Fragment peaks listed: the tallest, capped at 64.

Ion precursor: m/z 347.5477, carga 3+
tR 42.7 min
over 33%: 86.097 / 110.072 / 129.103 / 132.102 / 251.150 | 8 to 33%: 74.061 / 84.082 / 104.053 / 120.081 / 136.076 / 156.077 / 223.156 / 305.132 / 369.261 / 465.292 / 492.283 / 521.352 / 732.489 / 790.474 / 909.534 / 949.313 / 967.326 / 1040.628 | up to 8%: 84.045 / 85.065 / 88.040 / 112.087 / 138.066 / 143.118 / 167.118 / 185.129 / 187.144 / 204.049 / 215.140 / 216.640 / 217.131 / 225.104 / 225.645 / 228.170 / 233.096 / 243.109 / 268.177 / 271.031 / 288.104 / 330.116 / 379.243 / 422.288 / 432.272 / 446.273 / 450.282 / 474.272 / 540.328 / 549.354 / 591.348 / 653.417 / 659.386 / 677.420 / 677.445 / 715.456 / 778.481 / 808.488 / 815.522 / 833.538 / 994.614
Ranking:
1) HLKAVKMTL - 99%
Modified residues: none; Elemental formula: C47H85N13O11S; Calculated monoisotopic mass: 1039.6212 Da; Precursor mass error: +0.0 ppm; Intensity explained: 62%; From protein: Small nuclear ribonucleoprotein Sm D1 (SNRPD1, P62314); Organism: Homo sapiens; Measured neutral mass: 1039.621 Da; Order not fixed by the main ion series: H1-L2
Fragment ions:
  74.061 imm(T)
  84.082 imm(K-NH3)
  86.097 imm(L/I)
  104.053 imm(M)
  110.072 imm(H)
  132.102 y1
  215.140 y2-H2O
  216.640 b4-H2O(2+)
  217.131 b4-NH3(2+)
  223.156 a2
  225.645 b4(2+)
  228.170 internal VK
  233.096 internal MT
  251.150 b2
  379.243 b3
  422.288 a4
  432.272 b4-H2O
  450.282 b4
  474.272 y4-H2O
  492.283 y4
  521.352 a5
  549.354 b5
  591.348 y5
  677.445 b6
  790.474 y7
  808.488 b7
  909.534 b8
  1040.628 precursor

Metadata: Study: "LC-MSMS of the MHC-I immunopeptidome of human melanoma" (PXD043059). The sample was taken from Homo sapiens. The sample: extract: MHC class I immunoprecipitated peptides. Enzyme: none (no digestion step). The spectra were recorded on orbitrap.